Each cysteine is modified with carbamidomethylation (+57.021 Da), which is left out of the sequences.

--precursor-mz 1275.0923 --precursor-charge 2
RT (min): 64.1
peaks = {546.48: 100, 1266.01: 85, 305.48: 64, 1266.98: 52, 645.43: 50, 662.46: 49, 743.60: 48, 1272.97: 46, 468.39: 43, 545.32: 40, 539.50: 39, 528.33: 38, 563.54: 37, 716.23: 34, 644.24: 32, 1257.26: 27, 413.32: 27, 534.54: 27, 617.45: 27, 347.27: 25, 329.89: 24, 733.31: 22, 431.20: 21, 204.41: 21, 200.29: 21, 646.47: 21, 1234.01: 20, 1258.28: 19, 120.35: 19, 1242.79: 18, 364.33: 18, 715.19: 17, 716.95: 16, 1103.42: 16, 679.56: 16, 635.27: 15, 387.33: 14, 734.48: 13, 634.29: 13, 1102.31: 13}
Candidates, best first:
1. QAFTDVATGSLGQGLGAACGM(+15.99)AYTGK selected as M+1 85%
2. QAFTDVATGSLGQ(+0.98)GLGAACGM(+15.99)AYTGK 5%
Calculated monoisotopic mass: 2547.1734 Da; Bonds covered: 11 of 25; Organism: Mus musculus; Residues the ladder does not order: Q1-A2, T4-D5, T8-Q13, G14-C19, G20-M21, G25-K26
Matched peaks, assuming the first:
* 120.35 = imm. F
* 200.29 = b2
* 204.41 = y2
* 305.48 = y3
* 347.27 = b3
* 431.20 = b4-17
* 468.39 = y4
* 539.50 = y5
* 545.32 = b5-18
* 546.48 = b5-17
* 563.54 = b5
* 645.43 = b6-17
* 646.47 = b6-17 isotope
* 662.46 = b6
* 733.31 = b7
* 734.48 = b7 isotope
* 743.60 = y7
* 1266.01 = prec-18^2+
* 1272.97 = y13

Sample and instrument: The sample originates from Mus musculus. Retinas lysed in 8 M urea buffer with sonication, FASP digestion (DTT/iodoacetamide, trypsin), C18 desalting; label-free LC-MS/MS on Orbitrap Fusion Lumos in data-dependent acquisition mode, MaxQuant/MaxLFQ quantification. The sample: material: retina; genotype: RhoP23H/WT heterozygous; health: retinitis pigmentosa model (autosomal dominant). Digestion protease: trypsin. The mass spectrometer used was Orbitrap Fusion Lumos, with HCD as the fragmentation method. The fragment scans are low resolution (about ±0.5 m/z).